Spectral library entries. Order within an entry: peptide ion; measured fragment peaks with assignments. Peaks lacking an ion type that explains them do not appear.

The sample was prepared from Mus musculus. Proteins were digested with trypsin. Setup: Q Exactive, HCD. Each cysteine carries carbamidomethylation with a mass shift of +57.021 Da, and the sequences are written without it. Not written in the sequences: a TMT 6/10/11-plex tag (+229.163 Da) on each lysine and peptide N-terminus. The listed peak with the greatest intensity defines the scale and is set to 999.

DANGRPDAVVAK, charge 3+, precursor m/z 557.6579
112.0870,90 [imm(R-NH3)]
213.0864,256 [internal PD]
230.1696,575 [intact tag]
284.1232,171 [internal PDA]
345.1961,212 [b1]
372.2025,334 [b5++]
376.2747,354 [y1]
383.1910,47 [internal PDAV]
388.2366,42 [a2]
416.2338,96 [b2]
447.3117,503 [y2]
478.2422,999 [b7++]
505.2468,48 [b8-NH3++]
513.7603,72 [b8++]
530.2745,123 [b3]
546.3798,413 [y3]
551.9836,43 [precursor-NH3+++]
563.2942,98 [b9++]
587.2975,102 [b4]
612.8278,88 [b10++]
645.4482,135 [y4]
648.3466,62 [b11++]
663.8861,273 [y11++]
716.4848,383 [y5]
726.3708,276 [b5-NH3]
928.5634,192 [y7]
938.4497,95 [b7-NH3]
1009.4903,82 [b8-NH3]
Confidence in the match: 99%

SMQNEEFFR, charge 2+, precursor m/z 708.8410
101.0711,82 [imm(Q)]
102.0552,193 [imm(E)]
112.0870,104 [imm(R-NH3)]
120.0808,999 [imm(F)]
158.0921,200 [y1-NH3]
175.1187,694 [y1]
226.0820,62 [internal NE-H2O]
230.1698,685 [intact tag]
244.0925,86 [internal NE]
260.1061,50 [internal MQ]
267.1489,117 [internal FF-CO]
289.2066,132 [a1]
295.1428,66 [internal FF]
305.1603,226 [y2-NH3]
317.2017,276 [b1]
322.1866,84 [y2]
373.1340,60 [internal NEE]
420.2472,90 [a2]
448.2420,204 [b2]
452.2285,88 [y3-NH3]
469.2551,264 [y3]
548.3045,75 [a3]
576.3004,262 [b3]
598.2976,186 [y4]
662.3508,52 [a4]
690.3428,236 [b4]
699.8372,48 [precursor-H2O++]
791.3899,139 [a5]
819.3848,299 [b5]
824.3566,64 [y6-NH3]
841.3823,80 [y6]
920.4330,152 [a6]
948.4276,456 [b6]
969.4398,68 [y7]
1067.5017,91 [a7]
1095.4963,127 [b7]
1100.4813,115 [y8]
Confidence in the match: 99%

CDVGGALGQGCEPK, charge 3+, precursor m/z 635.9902
101.0712,71 [imm(Q)]
102.0552,45 [imm(E)]
133.0428,80 [imm(C(cam))]
158.0920,19 [internal GQ-CO]
171.1124,27 [internal LG]
186.0871,144 [internal GQ]
190.0640,24 [internal GC-CO]
218.0590,74 [internal GC]
230.1698,270 [intact tag]
237.1675,111 [y2++]
243.1083,70 [internal GQG]
262.0852,35 [internal CE-CO]
290.0802,47 [internal CE]
299.1705,22 [internal LGQ]
329.0911,34 [internal GCE-H2O]
347.1016,18 [internal GCE]
362.2058,16 [a1]
376.2751,251 [y1]
390.2005,46 [b1]
465.2385,17 [y6-H2O++]
473.3278,999 [y2]
505.2269,205 [b2]
576.3003,20 [a3]
584.3595,105 [y3-H2O]
602.3700,82 [y3]
604.2952,103 [b3]
661.3141,79 [b4]
690.3436,20 [a5]
718.3377,413 [b5]
761.3798,197 [a6]
762.3975,74 [y4]
789.3745,663 [b6]
819.4214,143 [y5]
874.4643,41 [a7]
902.4584,153 [b7]
959.4801,90 [b8]
1004.5013,31 [y7]
1087.5381,28 [b9]
Confidence in the match: 99%

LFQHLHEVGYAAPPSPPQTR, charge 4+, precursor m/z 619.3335
110.0713,935 [imm(H)]
120.0806,93 [imm(F)]
136.0753,399 [imm(Y)]
157.0968,197 [internal VG]
167.0811,89 [internal PS-H2O]
167.1175,60 [internal PP-CO]
175.1186,219 [y1]
185.0916,200 [internal PS]
195.1124,143 [internal PP]
230.1696,398 [intact tag]
239.1131,62 [internal HE-CO]
249.0974,64 [internal HE-H2O]
264.1335,75 [internal PPS-H2O]
267.1081,141 [internal HE]
282.1441,150 [internal PPS]
299.6681,573 [y5++]
334.1788,68 [y6-H2O++]
343.2532,97 [b1]
378.2227,220 [b4++]
391.7104,196 [y7++]
434.7648,117 [b5++]
440.2367,583 [y8++]
484.2499,65 [y4-NH3]
490.3243,63 [b2]
501.2757,325 [y4]
503.2939,504 [b6++]
567.8152,917 [b7++]
581.3021,165 [y5-NH3]
598.3293,582 [y5]
617.3489,369 [b8++]
645.8598,910 [b9++]
685.3611,303 [y6]
727.3908,286 [b10++]
727.4451,79 [a4]
755.4382,429 [b4]
762.9099,221 [b11++]
764.4037,113 [y7-H2O]
782.4135,999 [y7]
840.5276,63 [a5]
868.5221,452 [b5]
879.4662,203 [y8]
Confidence in the match: 99%

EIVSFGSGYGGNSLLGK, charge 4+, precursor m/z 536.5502
120.0808,753 [imm(F)]
136.0755,408 [imm(Y)]
145.0604,33 [internal GS]
184.0715,65 [internal NS-H2O]
193.0970,60 [internal GY-CO]
202.0818,90 [internal NS]
221.0915,49 [internal GY]
229.0927,35 [internal GGN]
230.1699,680 [intact tag]
241.0928,32 [internal GNS-H2O]
259.1034,55 [internal GNS]
273.6941,29 [y3++]
316.1241,60 [internal GGNS]
331.2170,37 [a1]
359.2121,187 [b1]
376.2751,391 [y1]
433.2965,999 [y2]
444.3011,63 [a2]
472.2957,281 [b2]
543.3699,28 [a3]
546.3804,589 [y3]
571.3645,300 [b3]
640.3854,243 [b4-H2O]
658.3963,349 [b4]
659.4636,56 [y4]
746.4966,28 [y5]
787.4521,42 [b5-H2O]
805.4645,70 [b5]
862.4860,89 [b6]
949.5168,33 [b7]
988.5253,34 [b8-H2O]
1006.5398,84 [b8]
Confidence in the match: 99%